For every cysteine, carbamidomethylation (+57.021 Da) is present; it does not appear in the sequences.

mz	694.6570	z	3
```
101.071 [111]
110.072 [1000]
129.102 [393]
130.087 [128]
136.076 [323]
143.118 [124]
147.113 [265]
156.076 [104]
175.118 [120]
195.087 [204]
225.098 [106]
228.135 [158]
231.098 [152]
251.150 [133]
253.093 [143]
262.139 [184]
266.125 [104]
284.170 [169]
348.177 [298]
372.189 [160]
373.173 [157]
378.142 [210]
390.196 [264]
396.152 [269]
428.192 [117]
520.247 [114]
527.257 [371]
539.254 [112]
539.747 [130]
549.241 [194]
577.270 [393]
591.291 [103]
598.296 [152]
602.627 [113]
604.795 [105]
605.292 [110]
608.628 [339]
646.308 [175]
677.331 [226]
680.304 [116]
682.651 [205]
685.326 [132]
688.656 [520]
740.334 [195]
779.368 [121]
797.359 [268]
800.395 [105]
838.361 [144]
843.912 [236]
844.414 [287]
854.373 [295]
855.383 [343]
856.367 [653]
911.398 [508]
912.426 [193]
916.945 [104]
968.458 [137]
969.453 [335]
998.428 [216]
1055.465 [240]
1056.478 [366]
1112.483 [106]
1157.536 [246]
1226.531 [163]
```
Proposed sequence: no reliable match

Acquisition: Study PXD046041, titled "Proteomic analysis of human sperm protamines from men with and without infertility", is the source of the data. The biological material was derived from Homo sapiens. Sample conditions: material: sperm; extract: acid-extracted protamines, gel bands of protamine 1 and 2. Cleavage enzyme: trypsin. MS/MS acquired on Orbitrap Fusion Lumos.